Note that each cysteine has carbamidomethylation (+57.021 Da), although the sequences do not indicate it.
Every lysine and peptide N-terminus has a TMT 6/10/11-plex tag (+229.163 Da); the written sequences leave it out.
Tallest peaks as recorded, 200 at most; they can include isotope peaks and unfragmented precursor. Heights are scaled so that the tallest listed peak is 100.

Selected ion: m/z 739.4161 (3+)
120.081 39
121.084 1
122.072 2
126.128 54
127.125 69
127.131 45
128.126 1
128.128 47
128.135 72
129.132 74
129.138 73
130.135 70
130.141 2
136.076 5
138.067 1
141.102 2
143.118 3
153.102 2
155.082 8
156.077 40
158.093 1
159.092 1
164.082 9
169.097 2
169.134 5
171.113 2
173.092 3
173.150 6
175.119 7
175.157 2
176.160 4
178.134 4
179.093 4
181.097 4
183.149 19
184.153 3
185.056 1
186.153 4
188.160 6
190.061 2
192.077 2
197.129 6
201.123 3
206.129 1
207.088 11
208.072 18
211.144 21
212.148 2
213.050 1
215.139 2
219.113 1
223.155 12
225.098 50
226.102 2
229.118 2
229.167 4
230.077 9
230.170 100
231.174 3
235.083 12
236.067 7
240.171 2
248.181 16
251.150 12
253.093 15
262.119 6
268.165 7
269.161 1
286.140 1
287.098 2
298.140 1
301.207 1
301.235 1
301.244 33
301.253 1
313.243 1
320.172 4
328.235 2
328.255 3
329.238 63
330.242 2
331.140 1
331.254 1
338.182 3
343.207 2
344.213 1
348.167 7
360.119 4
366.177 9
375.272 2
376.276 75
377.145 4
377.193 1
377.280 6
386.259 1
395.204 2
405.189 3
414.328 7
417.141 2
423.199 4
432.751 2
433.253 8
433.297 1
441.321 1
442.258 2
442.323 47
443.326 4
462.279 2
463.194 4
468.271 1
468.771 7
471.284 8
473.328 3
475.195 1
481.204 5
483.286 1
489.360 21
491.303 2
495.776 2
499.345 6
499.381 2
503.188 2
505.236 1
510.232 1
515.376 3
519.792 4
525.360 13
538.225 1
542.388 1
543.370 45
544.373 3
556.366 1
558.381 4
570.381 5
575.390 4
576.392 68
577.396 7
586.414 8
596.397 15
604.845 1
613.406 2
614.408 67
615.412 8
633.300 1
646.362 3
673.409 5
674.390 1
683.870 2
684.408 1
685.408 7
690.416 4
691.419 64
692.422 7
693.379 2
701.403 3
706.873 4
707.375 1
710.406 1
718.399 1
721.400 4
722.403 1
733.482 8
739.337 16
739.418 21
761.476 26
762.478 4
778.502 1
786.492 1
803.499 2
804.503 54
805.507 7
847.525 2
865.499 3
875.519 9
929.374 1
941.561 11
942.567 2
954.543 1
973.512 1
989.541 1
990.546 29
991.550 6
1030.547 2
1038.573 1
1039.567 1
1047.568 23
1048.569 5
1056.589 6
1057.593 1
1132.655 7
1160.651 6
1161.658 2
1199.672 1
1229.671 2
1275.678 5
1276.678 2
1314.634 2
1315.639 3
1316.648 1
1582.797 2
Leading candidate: VITAFNDGLN(+0.98)HLDSLK
Probability: 99%
Modifications: deamidation on N10; Theoretical neutral mass: 2215.2254 Da; Error: +0.5 ppm; Intensity explained: 80%; Bonds covered: 15 of 15; Precursor neutral mass: 2215.226 Da; Order taken from the database: none
Peak labels:
376.276  y1
489.360  y2
576.392  y3
691.419  y4
804.503  y5
941.561  y6
471.284  y6++
1056.589  y7
329.238  b1
442.323  b2
543.370  b3
614.408  b4
761.476  b5
875.519  b6
990.546  b7
1047.568  b8
1160.651  b9
1275.678  b10
706.873  b11++
558.381  y3-H2O
673.409  y4-H2O
674.390  y4-NH3
786.492  y5-H2O
462.279  y6-H2O++
1038.573  y7-H2O
1039.567  y7-NH3
519.792  y7-H2O++
604.845  y9-H2O++
525.360  b3-H2O
596.397  b4-H2O
973.512  b7-NH3
1030.547  b8-NH3
301.244  a1
414.328  a2
515.376  a3
586.414  a4
733.482  a5
847.525  a6
1132.655  a9
739.418  prec+++
143.118  internal GL-CO
155.082  internal TA-H2O
171.113  internal GL
173.092  internal TA
197.129  internal IT-H2O
201.123  internal SL
215.139  internal IT
219.113  internal AF
223.155  internal HL-CO
225.098  internal N(+0.98)H-CO
229.118  internal LN(+0.98)
230.077  internal ND
251.150  internal HL
253.093  internal N(+0.98)H
262.119  internal FN
286.140  internal DGL
287.098  internal NDG
366.177  internal LN(+0.98)H
377.145  internal FND
423.199  internal GLN(+0.98)H
481.204  internal N(+0.98)HLD
120.081  immonium F
230.170  cleaved tag
126.128  reporter ion
127.125  reporter ion
127.131  reporter ion
128.126  reporter ion
128.128  reporter ion
128.135  reporter ion
129.132  reporter ion
129.138  reporter ion
130.135  reporter ion
130.141  reporter ion
121.084  immonium F isotope
226.102  internal N(+0.98)H-CO isotope
231.174  cleaved tag isotope
330.242  b1 isotope
377.280  y1 isotope
443.326  b2 isotope
544.373  b3 isotope
577.396  y3 isotope
615.412  b4 isotope
692.422  y4 isotope
707.375  b11++ isotope
762.478  b5 isotope
805.507  y5 isotope
942.567  y6 isotope
991.550  b7 isotope
1048.569  b8 isotope
1057.593  y7 isotope
1161.658  b9 isotope
1276.678  b10 isotope

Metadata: This one is from Mus musculus. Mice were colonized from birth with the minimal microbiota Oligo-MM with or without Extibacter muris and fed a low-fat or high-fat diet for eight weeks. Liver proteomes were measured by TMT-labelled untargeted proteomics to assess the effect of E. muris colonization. The sample: material: liver. Proteolysis was carried out with trypsin. MS/MS acquired on Q Exactive HF.